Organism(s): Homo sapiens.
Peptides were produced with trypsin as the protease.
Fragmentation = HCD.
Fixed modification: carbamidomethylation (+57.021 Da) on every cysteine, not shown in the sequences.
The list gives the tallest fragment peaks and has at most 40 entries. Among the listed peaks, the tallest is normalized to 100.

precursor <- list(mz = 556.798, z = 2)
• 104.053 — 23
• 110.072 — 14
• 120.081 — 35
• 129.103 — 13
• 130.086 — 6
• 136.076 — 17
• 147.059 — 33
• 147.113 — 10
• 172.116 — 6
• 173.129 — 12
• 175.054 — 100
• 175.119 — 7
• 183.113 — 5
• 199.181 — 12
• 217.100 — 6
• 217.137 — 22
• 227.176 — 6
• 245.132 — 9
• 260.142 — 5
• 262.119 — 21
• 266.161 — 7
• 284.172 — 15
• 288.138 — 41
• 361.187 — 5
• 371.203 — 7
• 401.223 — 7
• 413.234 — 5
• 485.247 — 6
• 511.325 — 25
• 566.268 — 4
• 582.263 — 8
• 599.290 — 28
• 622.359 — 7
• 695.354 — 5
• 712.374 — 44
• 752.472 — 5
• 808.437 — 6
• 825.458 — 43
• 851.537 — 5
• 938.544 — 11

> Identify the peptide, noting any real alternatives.
#1 [+43.0058]-MILLNNSHK (secure)

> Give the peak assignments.
b(1)+ 175.05
y(6)+ 712.37
y(7)+ 825.46
b(2)+ 288.14
a(1)+ 147.06
y(5)+ 599.29
immonium M 104.05
y(2)+ 284.17
immonium H 110.07
y(1)-H2O+ 129.10
internal IL-CO 199.18
y(8)+ 938.54
y(1)+ 147.11
y(5)-NH3+ 582.26
y(3)+ 371.20
y(2)-H2O+ 266.16
b(3)+ 401.22
y(1)-NH3+ 130.09
internal IL 227.18
y(7)-NH3+ 808.44
y(4)+ 485.25
y(6)-NH3+ 695.35
a(2)+ 260.14
y(7)++ 413.23

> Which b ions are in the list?
b1, b2 and b3.

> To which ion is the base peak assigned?
At m/z 175.054 the ion is b(1)+, which denotes the first residue (M), charge 1+.